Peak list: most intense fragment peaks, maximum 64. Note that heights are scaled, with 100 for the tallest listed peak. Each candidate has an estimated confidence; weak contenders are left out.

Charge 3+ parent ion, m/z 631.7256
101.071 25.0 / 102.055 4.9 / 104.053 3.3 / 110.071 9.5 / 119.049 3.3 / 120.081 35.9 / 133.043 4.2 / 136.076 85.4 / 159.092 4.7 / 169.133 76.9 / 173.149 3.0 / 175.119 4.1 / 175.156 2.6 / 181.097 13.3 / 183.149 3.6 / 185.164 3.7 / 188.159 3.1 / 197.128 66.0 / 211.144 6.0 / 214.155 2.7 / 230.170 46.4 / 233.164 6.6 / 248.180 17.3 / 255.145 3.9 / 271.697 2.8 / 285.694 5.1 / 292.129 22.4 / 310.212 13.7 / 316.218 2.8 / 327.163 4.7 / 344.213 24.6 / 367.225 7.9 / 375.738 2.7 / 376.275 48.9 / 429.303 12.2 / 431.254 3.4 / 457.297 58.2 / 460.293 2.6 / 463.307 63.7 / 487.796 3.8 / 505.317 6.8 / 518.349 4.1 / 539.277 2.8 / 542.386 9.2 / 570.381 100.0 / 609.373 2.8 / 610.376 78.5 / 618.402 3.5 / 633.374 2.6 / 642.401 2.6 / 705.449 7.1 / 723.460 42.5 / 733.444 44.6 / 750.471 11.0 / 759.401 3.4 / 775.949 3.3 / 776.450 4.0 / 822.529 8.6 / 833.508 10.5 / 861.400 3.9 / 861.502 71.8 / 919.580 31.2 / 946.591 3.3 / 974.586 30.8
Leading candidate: (tmt)-NLIYQLPVIFSK(tmt) [near certain, 99%]
Molecular formula: C86[13C]8H151N17[15N]2O21; Precursor error: +0.5 ppm; Explained intensity: 86%; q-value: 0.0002; Order not shown by the fragments: none
Fragment ions: 101.071 is immonium Q, 120.081 is immonium F, 136.076 is immonium Y, 169.133 is int PV-CO, 183.149 is int LP-CO, 197.128 is int PV, 211.144 is int LP, 230.170 is tag ion, 292.129 is int YQ, 310.212 is int LPV, 316.218 is a1, 344.213 is b1, 376.275 is y1, 429.303 is a2, 457.297 is b2, 460.293 is y6++, 463.307 is y2, 542.386 is a3, 570.381 is b3, 610.376 is y3, 705.449 is y4-H2O, 723.460 is y4, 733.444 is b4, 822.529 is y5, 833.508 is a5, 861.502 is b5, 919.580 is y6, 946.591 is a6, 974.586 is b6

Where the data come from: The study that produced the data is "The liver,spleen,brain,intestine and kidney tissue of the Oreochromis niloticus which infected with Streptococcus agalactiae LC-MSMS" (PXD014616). Sample from Oreochromis niloticus niloticus. Recorded for this sample: fraction: 10. The digesting enzyme was trypsin. Setup: Q Exactive, HCD.